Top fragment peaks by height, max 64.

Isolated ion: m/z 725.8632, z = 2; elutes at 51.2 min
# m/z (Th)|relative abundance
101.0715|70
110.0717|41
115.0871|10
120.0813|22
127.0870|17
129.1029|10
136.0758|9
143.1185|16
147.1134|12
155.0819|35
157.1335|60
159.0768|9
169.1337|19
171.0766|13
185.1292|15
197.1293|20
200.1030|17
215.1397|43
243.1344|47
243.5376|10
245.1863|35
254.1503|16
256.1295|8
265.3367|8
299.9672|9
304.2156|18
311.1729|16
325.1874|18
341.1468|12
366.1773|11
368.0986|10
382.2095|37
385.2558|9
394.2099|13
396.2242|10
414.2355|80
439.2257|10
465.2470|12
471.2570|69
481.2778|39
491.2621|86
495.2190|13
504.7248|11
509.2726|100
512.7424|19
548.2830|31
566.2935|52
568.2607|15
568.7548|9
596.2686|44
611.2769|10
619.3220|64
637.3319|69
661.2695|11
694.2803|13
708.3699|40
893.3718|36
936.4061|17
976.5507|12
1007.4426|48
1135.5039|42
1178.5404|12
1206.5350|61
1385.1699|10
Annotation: 245.1863 [y2]; 243.1344 [b2]; 596.2686 [b5]; 936.4061 [b8]; 1007.4426 [b9]; 1135.5039 [b10]; 568.2607 [b10++]; 1206.5350 [b11]; 495.2190 [b9-H2O++]; 215.1397 [a2]; 1178.5404 [a11]; 341.1468 [int PDQ]; 611.2769 [int PDQAQA]; 101.0715 [imm Q]; 110.0717 [imm H]
Ranking:
  LESEHPDQAQAIL - 99%
Modifications: none | Molecular formula: C62H99N17O23 | Precursor error: +1.3 ppm | Explained intensity: 29% | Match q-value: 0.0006 | Measured neutral mass: 1449.712 Da | Specificity: one end was not made by the enzyme

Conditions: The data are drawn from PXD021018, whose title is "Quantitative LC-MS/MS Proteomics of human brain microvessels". Source species: Homo sapiens. Digestion protease: trypsin. Mass spectrometer Q Exactive HF, fragmentation HCD.